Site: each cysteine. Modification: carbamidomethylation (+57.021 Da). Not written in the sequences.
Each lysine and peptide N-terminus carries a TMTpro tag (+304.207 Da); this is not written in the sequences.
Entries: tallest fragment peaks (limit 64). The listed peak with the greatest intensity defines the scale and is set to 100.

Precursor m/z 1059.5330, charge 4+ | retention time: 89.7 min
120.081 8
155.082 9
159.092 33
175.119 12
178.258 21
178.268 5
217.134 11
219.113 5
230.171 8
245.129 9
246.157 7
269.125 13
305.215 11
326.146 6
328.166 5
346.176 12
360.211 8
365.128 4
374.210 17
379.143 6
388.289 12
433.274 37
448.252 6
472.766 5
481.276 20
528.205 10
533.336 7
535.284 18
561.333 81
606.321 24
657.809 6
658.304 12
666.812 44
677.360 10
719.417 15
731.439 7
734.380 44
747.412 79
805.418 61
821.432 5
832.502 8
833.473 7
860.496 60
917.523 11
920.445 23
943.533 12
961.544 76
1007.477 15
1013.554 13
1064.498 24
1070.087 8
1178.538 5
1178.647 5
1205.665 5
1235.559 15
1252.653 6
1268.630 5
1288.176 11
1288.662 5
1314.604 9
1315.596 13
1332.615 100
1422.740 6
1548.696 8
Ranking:
* QQWITPFTN[+0.9840]GDKIGCFALSEPGNGSDAGAASTTAR: high, 90%
Mods: deamidation on N9 | Calculated mass: 4234.0886 Da | Intensity explained: 86% | Cleavages seen: 23 of 34 | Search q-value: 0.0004 | Source protein: Short-chain specific acyl-CoA dehydrogenase, mitochondrial (Acads, Q07417) | Position in protein: 137-171 | Taxon: Mus musculus | Observed mass: 4234.103 Da | Order taken from the database: P6-F7, T8-K12, G14-L18, S19-E20
Fragment assignments: F immonium = 120.08; internal PG = 155.08; W immonium = 159.09; y1 = 175.12; internal PF-CO = 217.13; internal FA = 219.11; internal PF = 245.13; y2 = 246.16; internal PGN = 269.13; whole tag = 305.22; internal PGNG = 326.15; internal TPF-H2O = 328.17; internal TPF = 346.18; internal GCF = 365.13; internal CFA = 379.14; b1 = 433.27; y4 = 448.25; internal PGNGSD = 528.21; a2 = 533.34; y5 = 535.28; b2 = 561.33; y6 = 606.32; y15-H2O 2+ = 657.81; y15-NH3 2+ = 658.30; y15 2+ = 666.81; y7 = 677.36; a3 = 719.42; y8 = 734.38; b3 = 747.41; y9 = 805.42; a4 = 832.50; b4 = 860.50; y10 = 920.45; b5-H2O = 943.53; b5 = 961.54; y11 = 1007.48; b12 2+ = 1013.55; y12 = 1064.50; b13 2+ = 1070.09; y13 = 1178.54; b7 = 1205.67; y14 = 1235.56; y15-H2O = 1314.60; y15-NH3 = 1315.60; y15 = 1332.62; y17 = 1548.70

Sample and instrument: The sample analysed here came from Mus musculus. Sample conditions: material: heart. The peptides result from digestion with trypsin. Acquired on Orbitrap Fusion Lumos with HCD.